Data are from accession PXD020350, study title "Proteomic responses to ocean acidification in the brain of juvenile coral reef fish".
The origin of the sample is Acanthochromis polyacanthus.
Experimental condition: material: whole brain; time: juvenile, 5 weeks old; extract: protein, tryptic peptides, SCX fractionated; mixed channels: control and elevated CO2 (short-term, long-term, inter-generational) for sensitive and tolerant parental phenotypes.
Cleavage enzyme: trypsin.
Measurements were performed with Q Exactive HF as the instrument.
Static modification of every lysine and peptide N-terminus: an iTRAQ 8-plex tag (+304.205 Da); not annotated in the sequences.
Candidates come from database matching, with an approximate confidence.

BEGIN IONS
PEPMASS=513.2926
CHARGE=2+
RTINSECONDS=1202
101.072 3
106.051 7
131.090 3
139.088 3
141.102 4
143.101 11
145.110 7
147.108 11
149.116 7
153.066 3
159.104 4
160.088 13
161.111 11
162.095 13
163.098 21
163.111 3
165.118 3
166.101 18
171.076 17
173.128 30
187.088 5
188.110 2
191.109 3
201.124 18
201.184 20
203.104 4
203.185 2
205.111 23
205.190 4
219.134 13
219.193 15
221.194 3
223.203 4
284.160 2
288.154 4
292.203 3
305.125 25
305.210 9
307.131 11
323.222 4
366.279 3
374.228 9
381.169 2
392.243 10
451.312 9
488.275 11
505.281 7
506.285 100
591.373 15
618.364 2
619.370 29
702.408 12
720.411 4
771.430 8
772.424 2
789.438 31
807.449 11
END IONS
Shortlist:
#1 SNITSLS [very high]
PTMs: only the fixed ones
Theoretical neutral mass: 1024.5707 Da
Error: -0.1 ppm
Matched intensity: 43%
Annotation:
106.051 → y1
219.134 → y2
392.243 → b1
506.285 → b2
619.370 → b3
720.411 → b4
807.449 → b5
201.124 → y2-H2O
288.154 → y3-H2O
488.275 → b2-H2O
702.408 → b4-H2O
789.438 → b5-H2O
591.373 → a3
305.210 → whole tag